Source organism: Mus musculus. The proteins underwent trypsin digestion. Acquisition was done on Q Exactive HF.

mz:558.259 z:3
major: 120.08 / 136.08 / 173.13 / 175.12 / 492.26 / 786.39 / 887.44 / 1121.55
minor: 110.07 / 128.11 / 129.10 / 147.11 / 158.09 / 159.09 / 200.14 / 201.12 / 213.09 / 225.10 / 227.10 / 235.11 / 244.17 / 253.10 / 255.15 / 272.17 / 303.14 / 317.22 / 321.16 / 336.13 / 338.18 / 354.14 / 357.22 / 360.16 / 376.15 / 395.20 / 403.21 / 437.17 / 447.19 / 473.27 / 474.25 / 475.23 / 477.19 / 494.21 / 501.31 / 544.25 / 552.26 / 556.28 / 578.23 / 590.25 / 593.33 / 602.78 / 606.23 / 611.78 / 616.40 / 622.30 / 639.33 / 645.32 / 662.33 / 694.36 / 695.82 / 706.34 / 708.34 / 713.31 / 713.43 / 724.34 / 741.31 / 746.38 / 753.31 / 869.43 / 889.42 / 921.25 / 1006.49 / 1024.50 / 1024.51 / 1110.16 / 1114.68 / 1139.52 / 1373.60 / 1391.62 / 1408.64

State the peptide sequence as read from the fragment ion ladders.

With m/z 558.259 and charge 3+, the precursor has a neutral mass of 1671.755 Da.

y series, C-terminal end first, starting from the mass of water plus a proton (19.018):
y1 175.12: +156.10 = R
y2 338.18: +163.06 = Y
y3 395.20: +57.02 = G
y4 492.26: +97.06 = P
y5 639.33: +147.07 = F
y6 786.39: +147.06 = F
y7 887.44: +101.05 = T
y8 1024.50: +137.06 = H
y9 1139.52: +115.02 = D
From the final y ion to the full peptide (MH+): 533.24 = residues left unassigned

Reading, N- to C-terminus: (533.24 Da)DHTFFPGYR (unresolved stretches are given as masses).

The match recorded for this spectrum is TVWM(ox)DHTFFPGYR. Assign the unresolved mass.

533.24 Da is TVWM(ox), whose residues add up to 533.231.
Calculated mass 1671.750 Da; observed 1671.755 Da.

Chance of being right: 0.99
Peak identities: 173.13: a2, 492.26: y4, 136.08: Imm-Y, 120.08: Imm-F, 786.39: y6, 887.44: y7, 175.12: y1, 159.09: Imm-W, 639.33: y5, 253.10: int(DH), 110.07: Imm-H, 201.12: b2, 475.23: y4-17, 1006.49: y8-18, 395.20: y3, 158.09: y1-17, 1139.52: y9, 1408.64: y11-64, 225.10: int(DH-28), 354.14: int(DHT), 336.13: int(DHT-18), 1024.50: y8, 869.43: y7-18, 622.30: y5-17, 338.18: y2, 321.16: y2-17